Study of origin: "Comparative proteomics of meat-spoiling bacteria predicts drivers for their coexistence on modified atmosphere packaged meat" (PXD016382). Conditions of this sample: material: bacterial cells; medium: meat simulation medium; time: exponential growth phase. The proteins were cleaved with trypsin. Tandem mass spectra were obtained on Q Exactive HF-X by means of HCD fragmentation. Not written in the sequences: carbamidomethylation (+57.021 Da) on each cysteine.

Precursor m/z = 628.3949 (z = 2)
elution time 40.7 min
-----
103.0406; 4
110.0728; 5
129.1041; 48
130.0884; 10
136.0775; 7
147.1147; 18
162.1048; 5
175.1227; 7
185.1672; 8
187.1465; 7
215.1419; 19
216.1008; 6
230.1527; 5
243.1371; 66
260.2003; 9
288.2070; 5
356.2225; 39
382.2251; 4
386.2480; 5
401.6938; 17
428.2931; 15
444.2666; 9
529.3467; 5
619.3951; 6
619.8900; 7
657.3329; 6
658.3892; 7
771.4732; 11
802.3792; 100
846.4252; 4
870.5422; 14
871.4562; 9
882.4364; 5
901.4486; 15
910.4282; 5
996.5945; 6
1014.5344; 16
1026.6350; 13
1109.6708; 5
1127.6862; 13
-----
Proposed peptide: KTGVVIETPALK (confidence 0.99)
Chemical formula: C57H102N14O17
Mass error: +16.3 ppm
Matched intensity: 34%
Backbone bonds with an ion: 9 of 11
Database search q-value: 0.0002
Source protein: phosphomevalonate kinase (RAK27_09905, A0AAW9K455)
Precursor neutral mass: 1254.775 Da
Order not fixed by the main ion series: G3-V4, P9-A10
Ions assigned: 147.1147 is y1 | 260.2003 is y2 | 428.2931 is y4 | 529.3467 is y5 | 658.3892 is y6 | 771.4732 is y7 | 870.5422 is y8 | 1026.6350 is y10 | 1127.6862 is y11 | 230.1527 is b2 | 386.2480 is b4 | 996.5945 is b10 | 1109.6708 is b11 | 129.1041 is y1-H2O | 130.0884 is y1-NH3 | 619.3951 is prec-H2O²⁺